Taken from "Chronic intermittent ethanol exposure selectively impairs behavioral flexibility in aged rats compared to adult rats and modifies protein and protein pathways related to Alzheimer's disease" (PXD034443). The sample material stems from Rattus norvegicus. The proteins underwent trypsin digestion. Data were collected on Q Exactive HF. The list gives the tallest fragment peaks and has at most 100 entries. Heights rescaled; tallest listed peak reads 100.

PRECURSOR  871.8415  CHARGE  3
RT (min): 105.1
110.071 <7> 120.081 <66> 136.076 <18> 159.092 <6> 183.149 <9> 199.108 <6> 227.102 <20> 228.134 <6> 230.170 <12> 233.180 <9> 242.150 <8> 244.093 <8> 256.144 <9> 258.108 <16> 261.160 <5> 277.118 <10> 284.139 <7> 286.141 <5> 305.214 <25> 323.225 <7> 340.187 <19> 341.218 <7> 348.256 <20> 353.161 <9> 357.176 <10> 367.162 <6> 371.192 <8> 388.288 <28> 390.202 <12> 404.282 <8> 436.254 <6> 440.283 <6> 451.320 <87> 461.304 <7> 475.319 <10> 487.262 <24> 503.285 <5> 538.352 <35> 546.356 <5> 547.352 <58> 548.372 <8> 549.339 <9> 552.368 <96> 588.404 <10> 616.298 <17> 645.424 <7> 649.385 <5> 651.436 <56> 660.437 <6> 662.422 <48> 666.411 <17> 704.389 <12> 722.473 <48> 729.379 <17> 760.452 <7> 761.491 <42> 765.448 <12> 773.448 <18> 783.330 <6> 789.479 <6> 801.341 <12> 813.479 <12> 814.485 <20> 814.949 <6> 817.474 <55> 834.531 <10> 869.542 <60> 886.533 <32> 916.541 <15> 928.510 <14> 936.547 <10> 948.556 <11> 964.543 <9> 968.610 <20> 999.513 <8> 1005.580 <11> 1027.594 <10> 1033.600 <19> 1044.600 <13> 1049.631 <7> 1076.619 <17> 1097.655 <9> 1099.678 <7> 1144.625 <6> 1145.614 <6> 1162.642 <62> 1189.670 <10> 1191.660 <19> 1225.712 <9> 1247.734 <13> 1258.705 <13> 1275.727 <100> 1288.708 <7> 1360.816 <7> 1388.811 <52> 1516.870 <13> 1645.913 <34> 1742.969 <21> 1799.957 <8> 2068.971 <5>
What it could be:
* NK[TMTpro]PEIFELIQEVFAVTK[TMTpro] (0.99)
Mods: a TMTpro tag on K2 and a TMTpro tag on K17 | Precursor error: -1.8 ppm | Matched intensity: 58% | Bond coverage: 14 of 16 | Organism: Rattus norvegicus | Precursor neutral mass: 2612.503 Da
Fragment matches: 120.08: immonium F, 199.11: internal-PE-CO, 227.10: internal-PE, 242.15: internal-IQ, 258.11: internal-QE, 261.16: internal-IF, 277.12: internal-FE, 305.21: whole tag, 340.19: internal-PEI, 357.18: internal-QEV, 371.19: internal-IQE, 390.20: internal-EIF, 451.32: y1, 503.29: internal-IFEL, 547.35: b2, 552.37: y2, 616.30: internal-PEIFE, 651.44: y3, 722.47: y4, 729.38: internal-PEIFEL, 773.45: b4, 814.95: b11-NH3++, 869.54: y5, 886.53: b5, 968.61: y6, 1033.60: b6, 1097.66: y7, 1144.63: b7-H2O, 1145.61: b7-NH3, 1162.64: b7, 1225.71: y8, 1247.73: a8, 1258.71: b8-NH3, 1275.73: b8, 1360.82: a9, 1388.81: b9, 1516.87: b10, 1645.91: b11